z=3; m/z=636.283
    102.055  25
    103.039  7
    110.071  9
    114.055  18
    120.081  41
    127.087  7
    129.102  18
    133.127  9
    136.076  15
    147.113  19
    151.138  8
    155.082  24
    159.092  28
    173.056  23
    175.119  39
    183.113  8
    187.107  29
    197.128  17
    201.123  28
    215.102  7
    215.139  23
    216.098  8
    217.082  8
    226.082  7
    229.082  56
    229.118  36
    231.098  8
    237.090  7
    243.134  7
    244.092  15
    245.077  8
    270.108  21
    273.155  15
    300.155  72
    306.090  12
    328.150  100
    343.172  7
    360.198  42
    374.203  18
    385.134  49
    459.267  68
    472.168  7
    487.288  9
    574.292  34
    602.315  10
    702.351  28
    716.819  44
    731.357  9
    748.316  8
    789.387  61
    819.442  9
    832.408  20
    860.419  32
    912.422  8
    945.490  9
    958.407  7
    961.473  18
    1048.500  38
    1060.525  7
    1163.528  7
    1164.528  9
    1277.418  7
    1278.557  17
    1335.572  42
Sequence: [Carbamyl]-ADVFPGNDSTASQDVANR
Posterior probability: 0.90
Mods: carbamylation on the N-terminus; Protein: Protein kinase C alpha type (PRKCA, P17252); Location: 2-19; Organism: Homo sapiens
Fragment matches:
m/z 459.27: y4
m/z 789.39: y7
m/z 360.20: y3
m/z 120.08: immonium F
m/z 175.12: y1
m/z 1048.50: y10
m/z 574.29: y5
m/z 860.42: y8
m/z 702.35: y6
m/z 961.47: y9
m/z 1164.53: y11 iso1
m/z 1163.53: y11
m/z 343.17: y3-NH3

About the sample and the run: Organism: Homo sapiens. Protein digestion was performed with trypsin. MS2 fragmentation method: HCD.